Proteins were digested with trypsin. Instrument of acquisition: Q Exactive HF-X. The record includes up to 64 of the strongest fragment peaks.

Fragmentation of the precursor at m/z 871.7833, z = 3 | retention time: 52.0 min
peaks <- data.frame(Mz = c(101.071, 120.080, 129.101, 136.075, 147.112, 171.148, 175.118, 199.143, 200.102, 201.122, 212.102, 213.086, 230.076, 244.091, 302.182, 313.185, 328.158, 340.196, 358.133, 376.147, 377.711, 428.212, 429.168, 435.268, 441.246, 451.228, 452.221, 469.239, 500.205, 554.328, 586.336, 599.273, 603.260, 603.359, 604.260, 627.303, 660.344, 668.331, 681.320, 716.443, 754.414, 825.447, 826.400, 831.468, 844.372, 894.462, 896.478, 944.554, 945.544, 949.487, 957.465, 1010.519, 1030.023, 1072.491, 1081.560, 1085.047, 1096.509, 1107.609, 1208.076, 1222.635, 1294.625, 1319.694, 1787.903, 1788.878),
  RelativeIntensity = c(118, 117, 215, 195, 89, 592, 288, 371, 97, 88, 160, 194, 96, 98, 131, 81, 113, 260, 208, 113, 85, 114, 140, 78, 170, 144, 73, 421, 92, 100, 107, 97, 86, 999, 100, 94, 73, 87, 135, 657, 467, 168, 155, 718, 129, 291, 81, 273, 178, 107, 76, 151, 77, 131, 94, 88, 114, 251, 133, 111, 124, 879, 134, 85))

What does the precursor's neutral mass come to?
In daltons, 2612.328, from (m/z − 1.00728) × 3.

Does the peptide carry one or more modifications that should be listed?
None to report.

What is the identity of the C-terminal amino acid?
Arginine (R).

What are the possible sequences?
VVNDQAAQPNKEPDYLDIPAFLR
Conf.: confident, 99%
Close rivals: n/a

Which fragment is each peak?
603.359 [y5] | 1319.694 [y11] | 831.468 [y7] | 716.443 [y6] | 171.148 [a2] | 469.239 [int. PNKE] | 199.143 [b2] | 894.462 [y15^2] | 175.118 [y1] | 944.554 [y8] | 340.196 [int. PNK] | 1107.609 [y9] | 358.133 [int. NDQ] | 136.075 [imm Y] | 213.086 [int. PD] | 212.102 [int. PN] | 826.400 [b8] | 429.168 [int. NDQA] | 681.320 [b7-NH3] | 1787.903 [y15] | 1208.076 [y21^2] | 302.182 [y5^2] | 1294.625 [b12] | 101.071 [imm Q] | 120.080 [imm F] | 428.212 [b4] | 376.147 [int. PDY] | 1222.635 [y10] | 586.336 [y5-NH3] | 949.487 [y16-H2O^2] | 604.260 [int. PDYLD] | 244.091 [int. DQ] | 200.102 [int. QA] | 230.076 [int. ND] | 627.303 [b6] | 1085.047 [y19-NH3^2] | 313.185 [b3] | 435.268 [y3] | 660.344 [y11^2]

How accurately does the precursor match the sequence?
The error is +1.8 ppm, given a calculated m/z of 871.7818.

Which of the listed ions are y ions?
y1, y3, y5, y6, y7, y8, y9, y10, y11, y15 and y21.